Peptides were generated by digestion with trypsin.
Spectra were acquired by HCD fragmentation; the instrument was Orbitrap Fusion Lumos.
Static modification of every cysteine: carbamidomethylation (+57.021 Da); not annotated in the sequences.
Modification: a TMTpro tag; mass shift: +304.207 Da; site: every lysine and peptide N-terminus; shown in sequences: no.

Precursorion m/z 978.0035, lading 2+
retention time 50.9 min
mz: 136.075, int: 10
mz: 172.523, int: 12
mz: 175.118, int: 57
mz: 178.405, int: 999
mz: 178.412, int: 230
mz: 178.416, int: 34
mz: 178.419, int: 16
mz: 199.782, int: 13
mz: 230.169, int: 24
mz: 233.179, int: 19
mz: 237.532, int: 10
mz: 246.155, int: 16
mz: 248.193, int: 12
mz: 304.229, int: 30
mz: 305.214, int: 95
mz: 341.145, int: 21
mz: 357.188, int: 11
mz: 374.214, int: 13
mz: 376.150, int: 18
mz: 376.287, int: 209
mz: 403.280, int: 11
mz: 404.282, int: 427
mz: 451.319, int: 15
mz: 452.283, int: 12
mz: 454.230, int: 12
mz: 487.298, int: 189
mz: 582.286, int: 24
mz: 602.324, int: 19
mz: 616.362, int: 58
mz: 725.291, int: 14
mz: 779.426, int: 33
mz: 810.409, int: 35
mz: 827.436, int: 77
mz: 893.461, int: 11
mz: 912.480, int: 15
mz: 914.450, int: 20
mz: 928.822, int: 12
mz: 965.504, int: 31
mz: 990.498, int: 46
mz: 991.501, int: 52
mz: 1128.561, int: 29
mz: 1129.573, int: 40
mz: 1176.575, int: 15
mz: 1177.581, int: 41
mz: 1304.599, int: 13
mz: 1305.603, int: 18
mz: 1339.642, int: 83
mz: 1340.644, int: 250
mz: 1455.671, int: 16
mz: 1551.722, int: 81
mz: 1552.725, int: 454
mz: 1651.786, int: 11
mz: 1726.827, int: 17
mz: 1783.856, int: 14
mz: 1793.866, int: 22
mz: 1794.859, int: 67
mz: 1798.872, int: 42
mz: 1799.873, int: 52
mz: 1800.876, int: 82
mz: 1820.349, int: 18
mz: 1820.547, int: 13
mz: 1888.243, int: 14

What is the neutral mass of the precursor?
Subtract 1.00728 from the m/z and multiply the result by 2: 1953.992 Da.

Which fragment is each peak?
404.282 (b1+), 376.287 (a1+), 487.298 (y4+), 305.214 (whole tag), 1339.642 (y10+), 1551.722 (y12+), 827.436 (y7+), 616.362 (b3+), 175.118 (y1+), 991.501 (y8+ 13C), 990.498 (y8+), 1129.573 (b6+ 13C), 810.409 (y7-NH3+), 779.426 (b4+), 965.504 (b5+), 1128.561 (b6+), 582.286 (internal PQDLQ), 341.145 (internal PQD), 602.324 (y5+), 376.150 (internal PDY), 246.155 (y2+), 1176.575 (y9+), 725.291 (internal PDYWY), 374.214 (y3+), 454.230 (internal PQDL), 357.188 (y3-NH3+), 136.075 (imm(Y))

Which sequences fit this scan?
* VPDYWYPQDLQAR, very strong

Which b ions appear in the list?
b1, b3, b4, b5 and b6.

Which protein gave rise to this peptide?
Glutathione S-transferase theta-1 (GSTT1, P30711), residues 80 to 92.